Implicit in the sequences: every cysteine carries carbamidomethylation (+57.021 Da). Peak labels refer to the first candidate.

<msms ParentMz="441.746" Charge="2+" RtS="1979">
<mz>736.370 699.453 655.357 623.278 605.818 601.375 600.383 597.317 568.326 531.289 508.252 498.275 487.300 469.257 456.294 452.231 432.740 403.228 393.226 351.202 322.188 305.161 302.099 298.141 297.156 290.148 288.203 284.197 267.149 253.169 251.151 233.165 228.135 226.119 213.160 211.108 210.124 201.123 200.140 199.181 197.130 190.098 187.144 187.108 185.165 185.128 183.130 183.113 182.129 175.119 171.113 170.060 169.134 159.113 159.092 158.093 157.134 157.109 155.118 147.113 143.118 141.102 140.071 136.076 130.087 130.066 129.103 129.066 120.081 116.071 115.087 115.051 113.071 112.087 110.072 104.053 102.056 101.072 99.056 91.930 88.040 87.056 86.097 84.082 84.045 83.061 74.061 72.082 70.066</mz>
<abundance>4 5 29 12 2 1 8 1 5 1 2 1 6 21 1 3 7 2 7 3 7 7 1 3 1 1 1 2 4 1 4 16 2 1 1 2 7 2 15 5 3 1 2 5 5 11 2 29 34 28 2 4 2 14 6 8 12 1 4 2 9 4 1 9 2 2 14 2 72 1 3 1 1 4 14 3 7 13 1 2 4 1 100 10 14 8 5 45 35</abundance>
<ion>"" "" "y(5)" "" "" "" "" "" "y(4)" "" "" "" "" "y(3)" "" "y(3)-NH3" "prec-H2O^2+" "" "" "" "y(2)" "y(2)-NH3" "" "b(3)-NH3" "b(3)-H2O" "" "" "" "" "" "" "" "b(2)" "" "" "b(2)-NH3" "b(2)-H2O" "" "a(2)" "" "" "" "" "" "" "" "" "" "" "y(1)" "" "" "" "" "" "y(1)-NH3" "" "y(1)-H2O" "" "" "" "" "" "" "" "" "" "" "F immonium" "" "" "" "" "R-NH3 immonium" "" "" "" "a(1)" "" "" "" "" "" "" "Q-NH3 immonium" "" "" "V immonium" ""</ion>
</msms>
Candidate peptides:
- QVSVFFR (99%)
PTMs: none | Theoretical neutral mass: 881.4759 Da | Cleavages seen: 5 of 6 | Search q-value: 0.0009 | Protein match: Calcium-transporting ATPase type 2C member 2 (Atp2c2, A7L9Z8) | Location: 641-647 | Taxon: Mus musculus | Precursor neutral mass: 881.477 Da

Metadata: Sample source (organism): Mus musculus. Sample conditions: strain: GAN-KP gastric cancer cells; material: extracellular vesicles from conditioned medium. Proteins were proteolysed with trypsin. Which instrument? Q Exactive.